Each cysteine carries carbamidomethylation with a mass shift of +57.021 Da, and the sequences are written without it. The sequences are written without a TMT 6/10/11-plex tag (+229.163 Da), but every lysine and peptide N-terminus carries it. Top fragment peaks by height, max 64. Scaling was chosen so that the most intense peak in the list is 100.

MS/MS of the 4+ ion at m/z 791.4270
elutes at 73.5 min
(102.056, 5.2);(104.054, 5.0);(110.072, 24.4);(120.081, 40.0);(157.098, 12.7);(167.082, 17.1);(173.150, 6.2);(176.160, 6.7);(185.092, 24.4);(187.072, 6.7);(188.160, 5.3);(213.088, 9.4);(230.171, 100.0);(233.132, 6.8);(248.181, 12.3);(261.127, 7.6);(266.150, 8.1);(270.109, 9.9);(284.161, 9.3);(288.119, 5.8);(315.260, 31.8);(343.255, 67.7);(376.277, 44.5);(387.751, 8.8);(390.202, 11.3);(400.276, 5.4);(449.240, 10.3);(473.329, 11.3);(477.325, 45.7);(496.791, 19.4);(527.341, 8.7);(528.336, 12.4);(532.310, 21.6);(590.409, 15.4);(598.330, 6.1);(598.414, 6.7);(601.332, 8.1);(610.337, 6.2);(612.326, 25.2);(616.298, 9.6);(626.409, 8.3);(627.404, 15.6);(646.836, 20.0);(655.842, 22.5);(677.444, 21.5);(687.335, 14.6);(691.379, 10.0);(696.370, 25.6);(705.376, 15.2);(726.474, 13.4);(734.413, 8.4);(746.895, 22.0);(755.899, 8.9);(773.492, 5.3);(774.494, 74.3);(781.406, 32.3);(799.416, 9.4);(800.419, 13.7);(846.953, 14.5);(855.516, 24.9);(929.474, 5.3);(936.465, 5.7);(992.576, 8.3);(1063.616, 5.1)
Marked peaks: 376.277 is y1 +K, 477.325 is y2 +T, 590.409 is y3 +I, 677.444 is y4 +S, 774.494 is y5 +P, 387.751 is y5²⁺, 400.276 is b2 +GL, 528.336 is b3 +Q, 627.404 is b4 +V, 726.474 is b5 +V, 855.516 is b6 +E, 992.576 is b7 +H, 496.791 is b7²⁺, 1063.616 is b8 +A, 532.310 is b8²⁺, 612.326 is b9²⁺ +C, 655.842 is b10²⁺ +S, 705.376 is b11²⁺ +V, 755.899 is b12²⁺ +T, 799.416 is b13²⁺ +S, 929.474 is b15²⁺ +LM(+15.99), 646.836 is b10-H2O²⁺, 696.370 is b11-H2O²⁺, 746.895 is b12-H2O²⁺, 846.953 is b14-H2O²⁺, 157.098 is internal PS-CO, 167.082 is internal PS-H2O, 185.092 is internal PS, 187.072 is internal GE, 233.132 is internal LM(+15.99)-CO, 261.127 is internal LM(+15.99), 270.109 is internal GET-H2O, 288.119 is internal GET, 102.056 is imm E, 104.054 is imm M, 110.072 is imm H, 230.171 is cleaved tag
Match: GLQVVEHACSVTSLM(+15.99)LGETMPSITK - 85% or GLQVVEHACSVTSLMLGETM(+15.99)PSITK - 10%
Molecular formula: C130[13C]8H234N32[15N]2O43S3 | Calculated mass: 3161.6540 Da | Intensity explained: 66% | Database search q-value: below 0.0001 | Taxon: Mus musculus | Stretches of unproven order: G1-L2, L14-M15, L16-M20

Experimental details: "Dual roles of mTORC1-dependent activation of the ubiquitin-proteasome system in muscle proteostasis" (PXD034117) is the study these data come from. In terms of species, the sample is from Mus musculus. Experimental condition: material: skeletal muscle. Protease for the digest: trypsin. Acquisition instrument: Q Exactive HF.